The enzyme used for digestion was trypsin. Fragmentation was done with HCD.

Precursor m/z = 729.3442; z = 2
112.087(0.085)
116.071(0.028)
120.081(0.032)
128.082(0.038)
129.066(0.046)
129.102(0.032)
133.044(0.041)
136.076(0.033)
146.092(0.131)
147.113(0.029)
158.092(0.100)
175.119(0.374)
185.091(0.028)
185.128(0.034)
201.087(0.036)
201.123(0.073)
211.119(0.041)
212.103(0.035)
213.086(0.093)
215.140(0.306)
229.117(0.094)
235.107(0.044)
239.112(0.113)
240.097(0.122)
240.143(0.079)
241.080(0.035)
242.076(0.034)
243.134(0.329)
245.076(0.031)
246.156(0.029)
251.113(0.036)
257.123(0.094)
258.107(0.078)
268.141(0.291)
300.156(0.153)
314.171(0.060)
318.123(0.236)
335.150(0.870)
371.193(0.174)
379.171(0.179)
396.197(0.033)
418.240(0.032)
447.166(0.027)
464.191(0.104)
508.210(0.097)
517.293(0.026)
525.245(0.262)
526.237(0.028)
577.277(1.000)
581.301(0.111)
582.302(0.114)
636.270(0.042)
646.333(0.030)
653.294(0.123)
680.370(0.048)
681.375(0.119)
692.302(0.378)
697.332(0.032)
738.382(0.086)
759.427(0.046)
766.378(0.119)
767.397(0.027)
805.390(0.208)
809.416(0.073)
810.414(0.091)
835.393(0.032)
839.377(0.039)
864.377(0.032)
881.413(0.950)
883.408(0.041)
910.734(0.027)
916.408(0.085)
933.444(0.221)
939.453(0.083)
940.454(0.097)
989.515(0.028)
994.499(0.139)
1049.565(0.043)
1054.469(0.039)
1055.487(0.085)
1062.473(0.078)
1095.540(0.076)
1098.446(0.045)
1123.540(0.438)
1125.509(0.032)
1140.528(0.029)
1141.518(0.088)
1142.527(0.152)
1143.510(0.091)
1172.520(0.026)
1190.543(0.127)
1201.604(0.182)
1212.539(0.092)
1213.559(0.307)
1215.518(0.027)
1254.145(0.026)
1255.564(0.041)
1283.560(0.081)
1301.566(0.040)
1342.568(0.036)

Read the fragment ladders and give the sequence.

The precursor at m/z 729.3442 with charge 2+ has a neutral mass of 1456.674 Da.

Reading the y ions from the C-terminus, with water plus a proton (19.018) as the start:
y1 175.119: +156.101 = R
y2 335.150: +160.031 = C(+57.02)
y3 464.191: +129.041 = E
y4 577.277: +113.086 = L/I
y5 692.302: +115.025 = D
y6 805.390: +113.088 = L/I
y7 933.444: +128.054 = Q
y8 1062.473: +129.029 = E
y9 1190.543: +128.070 = Q
From the last y ion up to MH+: 267.14 = an open gap

b ions in order from the N-terminus, measured from a proton (1.007):
b ion 268.141: +267.134 = an open gap
b ion 396.197: +128.056 = Q
b ion 525.245: +129.048 = E
b ion 653.294: +128.049 = Q
b ion 766.378: +113.084 = L/I
b ion 881.413: +115.035 = D
b ion 994.499: +113.086 = L/I
b ion 1123.540: +129.041 = E
b ion 1283.560: +160.020 = C(+57.02)
Last b ion to whole peptide (MH+, less water): 156.11 = R

Combined: <267.134>QEQLDLEC[Carbamidomethyl]R. These steps give only the mass of each gap. Read L as L or I.

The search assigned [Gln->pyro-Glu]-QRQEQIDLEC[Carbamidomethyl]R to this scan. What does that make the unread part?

267.134: [Gln->pyro-Glu]-QR, 267.133 by calculation
Whole peptide: calculated 1456.673 Da, measured 1456.674.

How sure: 0.99
Peak identities:
112.087	imm R-NH3
133.044	imm C(cam)
158.092	y1-NH3
175.119	y1
201.123	ID-CO internal
215.140	LE-CO internal
229.117	ID internal
240.097	QE-H2O internal
240.143	a2
243.134	LE internal
251.113	b2-NH3
258.107	QE internal
268.141	b2
318.123	y2-NH3
335.150	y2
371.193	EQI internal
379.171	b3-NH3
396.197	b3
447.166	y3-NH3
464.191	y3
508.210	b4-NH3
525.245	b4
577.277	y4
636.270	b5-NH3
653.294	b5
692.302	y5
766.378	b6
805.390	y6
864.377	b7-NH3
881.413	b7
916.408	y7-NH3
933.444	y7
994.499	b8
1062.473	y8
1095.540	a9
1123.540	b9
1172.520	y9-H2O
1190.543	y9
1283.560	b10